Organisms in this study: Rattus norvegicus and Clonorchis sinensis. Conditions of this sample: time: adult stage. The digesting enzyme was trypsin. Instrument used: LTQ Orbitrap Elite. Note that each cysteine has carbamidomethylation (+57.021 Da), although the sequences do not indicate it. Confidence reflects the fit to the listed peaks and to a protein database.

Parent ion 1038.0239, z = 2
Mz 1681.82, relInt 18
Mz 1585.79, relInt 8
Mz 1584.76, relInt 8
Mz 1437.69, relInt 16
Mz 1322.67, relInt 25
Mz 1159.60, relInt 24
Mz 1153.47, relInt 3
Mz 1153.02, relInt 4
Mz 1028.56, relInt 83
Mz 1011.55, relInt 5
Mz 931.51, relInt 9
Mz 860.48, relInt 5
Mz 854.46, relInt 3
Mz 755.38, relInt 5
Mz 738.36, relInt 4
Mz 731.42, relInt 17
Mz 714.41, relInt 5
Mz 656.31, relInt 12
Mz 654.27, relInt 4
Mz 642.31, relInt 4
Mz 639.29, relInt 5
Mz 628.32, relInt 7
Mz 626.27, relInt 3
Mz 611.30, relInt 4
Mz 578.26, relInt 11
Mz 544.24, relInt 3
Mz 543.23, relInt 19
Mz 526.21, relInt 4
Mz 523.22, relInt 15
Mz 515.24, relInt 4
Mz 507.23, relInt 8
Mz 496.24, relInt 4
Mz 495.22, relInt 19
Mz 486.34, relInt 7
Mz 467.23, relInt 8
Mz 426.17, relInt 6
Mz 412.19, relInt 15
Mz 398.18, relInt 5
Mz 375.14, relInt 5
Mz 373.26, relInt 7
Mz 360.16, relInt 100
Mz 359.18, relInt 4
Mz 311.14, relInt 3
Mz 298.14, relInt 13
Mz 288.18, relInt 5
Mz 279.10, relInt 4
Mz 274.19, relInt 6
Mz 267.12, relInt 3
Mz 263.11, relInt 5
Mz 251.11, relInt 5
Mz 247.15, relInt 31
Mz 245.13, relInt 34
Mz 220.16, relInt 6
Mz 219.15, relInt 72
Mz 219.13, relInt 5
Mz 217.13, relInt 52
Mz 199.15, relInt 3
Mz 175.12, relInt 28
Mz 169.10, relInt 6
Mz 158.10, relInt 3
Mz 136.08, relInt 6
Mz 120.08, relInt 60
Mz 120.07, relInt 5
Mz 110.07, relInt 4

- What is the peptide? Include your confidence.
    FVFPFDYMPAENMLVVR - secure, 99%

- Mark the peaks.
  {"360.16": "int PFD", "1028.56": "y9+", "219.15": "a2+", "120.08": "imm(F)", "217.13": "int FP-CO", "245.13": "int FP", "247.15": "b2+", "175.12": "y1+", "1322.67": "y11+", "1159.60": "y10+", "543.23": "int PAENM", "1681.82": "y14+", "731.42": "y6+", "1437.69": "y12+", "523.22": "int PFDY", "412.19": "int PAEN", "298.14": "int PAE", "656.31": "int PAENML", "931.51": "y8+", "507.23": "int FPFD", "1584.76": "y13+", "486.34": "y4+", "136.08": "imm(Y)", "714.41": "y6-NH3+", "654.27": "int PFDYM", "158.10": "y1-NH3+"}